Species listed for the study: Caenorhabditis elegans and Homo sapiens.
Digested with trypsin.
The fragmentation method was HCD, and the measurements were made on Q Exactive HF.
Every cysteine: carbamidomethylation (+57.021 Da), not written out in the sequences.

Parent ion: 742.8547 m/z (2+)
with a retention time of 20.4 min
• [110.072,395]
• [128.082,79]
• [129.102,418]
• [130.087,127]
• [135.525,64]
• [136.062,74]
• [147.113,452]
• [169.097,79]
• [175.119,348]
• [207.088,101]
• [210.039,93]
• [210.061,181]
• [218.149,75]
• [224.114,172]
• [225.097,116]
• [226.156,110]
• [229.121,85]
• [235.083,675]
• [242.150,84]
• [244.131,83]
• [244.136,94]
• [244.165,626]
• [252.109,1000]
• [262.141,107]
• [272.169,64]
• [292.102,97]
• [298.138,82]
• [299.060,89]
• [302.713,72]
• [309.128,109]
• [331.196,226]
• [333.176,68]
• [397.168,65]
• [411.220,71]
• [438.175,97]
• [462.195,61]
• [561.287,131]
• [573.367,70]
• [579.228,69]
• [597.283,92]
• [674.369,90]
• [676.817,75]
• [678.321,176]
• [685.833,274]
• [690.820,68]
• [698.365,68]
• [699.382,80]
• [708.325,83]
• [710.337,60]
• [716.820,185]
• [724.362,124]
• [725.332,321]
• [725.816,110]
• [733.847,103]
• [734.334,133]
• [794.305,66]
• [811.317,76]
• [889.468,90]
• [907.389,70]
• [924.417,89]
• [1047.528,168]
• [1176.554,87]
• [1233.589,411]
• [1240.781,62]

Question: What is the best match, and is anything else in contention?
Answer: {"NHGEGTSQITESPK": "99%"}

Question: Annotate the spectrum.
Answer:
147.113 y1+
244.165 y2+
331.196 y3+
561.287 y5+
674.369 y6+
889.468 y8+
1047.528 y10+
1176.554 y11+
1233.589 y12+
685.833 y13++
252.109 b2+
309.128 b3+
438.175 b4+
811.317 b8+
924.417 b9+
129.102 y1-H2O+
130.087 y1-NH3+
226.156 y2-H2O+
676.817 y13-H2O++
235.083 b2-NH3+
292.102 b3-NH3+
794.305 b8-NH3+
397.168 b8-H2O++
907.389 b9-NH3+
224.114 a2+
733.847 p-H2O++
734.334 p-NH3++
242.150 internal QI
110.072 imm. H

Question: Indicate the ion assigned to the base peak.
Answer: Peak at m/z 252.109, assigned b2+: the first 2 residues (NH), charge 1+.

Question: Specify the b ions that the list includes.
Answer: b2, b3, b4, b8 and b9.

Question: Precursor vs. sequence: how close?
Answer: From the calculated m/z, 742.8524, an error of +3.1 ppm follows.

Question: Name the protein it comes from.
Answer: Uncharacterized protein (C46A5.6, Q18650, Caenorhabditis elegans), residues 150 to 163.